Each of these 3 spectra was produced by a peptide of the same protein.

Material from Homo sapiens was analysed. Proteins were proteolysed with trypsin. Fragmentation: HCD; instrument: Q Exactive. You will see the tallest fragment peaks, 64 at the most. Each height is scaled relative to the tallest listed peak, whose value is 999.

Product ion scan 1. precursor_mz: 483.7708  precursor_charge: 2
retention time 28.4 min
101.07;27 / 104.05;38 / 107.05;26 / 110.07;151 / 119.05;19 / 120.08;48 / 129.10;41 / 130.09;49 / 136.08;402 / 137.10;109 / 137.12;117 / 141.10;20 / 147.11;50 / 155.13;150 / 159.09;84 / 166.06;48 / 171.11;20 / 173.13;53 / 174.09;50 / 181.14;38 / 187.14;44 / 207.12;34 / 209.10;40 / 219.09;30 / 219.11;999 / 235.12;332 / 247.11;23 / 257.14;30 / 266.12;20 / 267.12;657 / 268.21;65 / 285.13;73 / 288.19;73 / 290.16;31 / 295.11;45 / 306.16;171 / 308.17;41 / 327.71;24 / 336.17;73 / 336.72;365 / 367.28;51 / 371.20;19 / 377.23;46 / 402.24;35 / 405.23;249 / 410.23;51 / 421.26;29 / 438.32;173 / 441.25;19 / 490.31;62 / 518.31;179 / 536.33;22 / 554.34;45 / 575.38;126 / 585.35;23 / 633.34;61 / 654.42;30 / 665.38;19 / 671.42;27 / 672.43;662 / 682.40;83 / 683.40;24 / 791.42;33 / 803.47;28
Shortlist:
  YMPHAVLK[+8.0142] - near certain
Matched peaks: imm(M) at 104.05, imm(H) at 110.07, imm(Y) at 136.08, y(1)-H2O at 137.12, y(1) at 155.13, int(AV) at 171.11, int(PH-CO) at 207.12, int(HA) at 209.10, int(PH) at 235.12, a(2) at 267.12, y(2) at 268.21, y(5) 2+ at 288.19, b(2) at 295.11, int(PHA) at 306.16, int(HAV) at 308.17, y(6) 2+ at 336.72, y(3) at 367.28, y(7) 2+ at 402.24, int(PHAV) at 405.23, int(HAVL) at 421.26, y(4) at 438.32, int(PHAVL) at 518.31, y(5) at 575.38, y(6) at 672.43, y(7) at 803.47

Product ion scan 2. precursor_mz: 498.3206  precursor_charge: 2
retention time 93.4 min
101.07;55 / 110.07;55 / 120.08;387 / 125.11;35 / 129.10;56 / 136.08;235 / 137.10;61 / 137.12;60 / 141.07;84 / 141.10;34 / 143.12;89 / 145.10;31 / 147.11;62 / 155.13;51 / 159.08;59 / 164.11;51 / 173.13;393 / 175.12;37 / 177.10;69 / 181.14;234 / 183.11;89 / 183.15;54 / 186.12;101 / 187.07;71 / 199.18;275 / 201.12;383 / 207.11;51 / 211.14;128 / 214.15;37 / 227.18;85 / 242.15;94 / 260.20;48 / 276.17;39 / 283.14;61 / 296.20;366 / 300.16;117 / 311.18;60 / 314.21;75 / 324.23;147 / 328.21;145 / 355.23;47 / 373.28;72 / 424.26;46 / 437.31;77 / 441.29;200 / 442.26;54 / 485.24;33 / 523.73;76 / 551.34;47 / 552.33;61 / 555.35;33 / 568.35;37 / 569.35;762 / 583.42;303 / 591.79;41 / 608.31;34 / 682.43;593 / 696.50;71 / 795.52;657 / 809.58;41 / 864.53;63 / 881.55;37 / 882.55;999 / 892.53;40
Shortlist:
  ISLIQIFR[+6.0201] - near certain
Matched peaks: imm(Q) at 101.07, imm(F) at 120.08, y(1)-NH3 at 164.11, a(2) at 173.13, y(1) at 181.14, b(2)-H2O at 183.11, int(LI-CO) at 199.18, b(2) at 201.12, int(IQ-CO) at 214.15, int(LI) at 227.18, int(IQ) at 242.15, b(3)-H2O at 296.20, y(2)-NH3 at 311.18, b(3) at 314.21, y(2) at 328.21, int(LIQ) at 355.23, y(3)-NH3 at 424.26, y(3) at 441.29, int(SLIQ) at 442.26, y(4)-H2O at 551.34, y(4)-NH3 at 552.33, b(5) at 555.35, y(4) at 569.35, y(5) at 682.43, y(6) at 795.52, y(7)-H2O at 864.53, y(7) at 882.55

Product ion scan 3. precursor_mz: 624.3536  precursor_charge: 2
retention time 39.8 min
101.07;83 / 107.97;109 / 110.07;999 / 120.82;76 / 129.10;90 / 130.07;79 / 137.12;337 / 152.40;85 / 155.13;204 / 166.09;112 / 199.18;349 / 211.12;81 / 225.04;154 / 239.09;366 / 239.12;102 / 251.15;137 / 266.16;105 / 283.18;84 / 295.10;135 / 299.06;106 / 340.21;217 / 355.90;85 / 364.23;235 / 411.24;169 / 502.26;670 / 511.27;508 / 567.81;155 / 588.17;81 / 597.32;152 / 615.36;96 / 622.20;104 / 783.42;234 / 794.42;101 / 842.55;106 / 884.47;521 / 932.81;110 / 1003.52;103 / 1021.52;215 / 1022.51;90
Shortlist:
  IIHTSVWAGQK[+8.0142] - near certain
Matched peaks: imm(Q) at 101.07, imm(H) at 110.07, y(1)-H2O at 137.12, y(1) at 155.13, a(2) at 199.18, int(HT-CO) at 211.12, int(HT) at 239.12, int(IH) at 251.15, y(2)-NH3 at 266.16, y(2) at 283.18, y(3) at 340.21, b(3) at 364.23, y(4) at 411.24, y(9)-H2O 2+ at 502.26, y(9) 2+ at 511.27, y(10) 2+ at 567.81, y(5) at 597.32, y(7) at 783.42, y(8) at 884.47, y(9)-H2O at 1003.52, y(9) at 1021.52

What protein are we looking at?
Pre-mRNA-processing-splicing factor 8 (PRPF8, Q6P2Q9).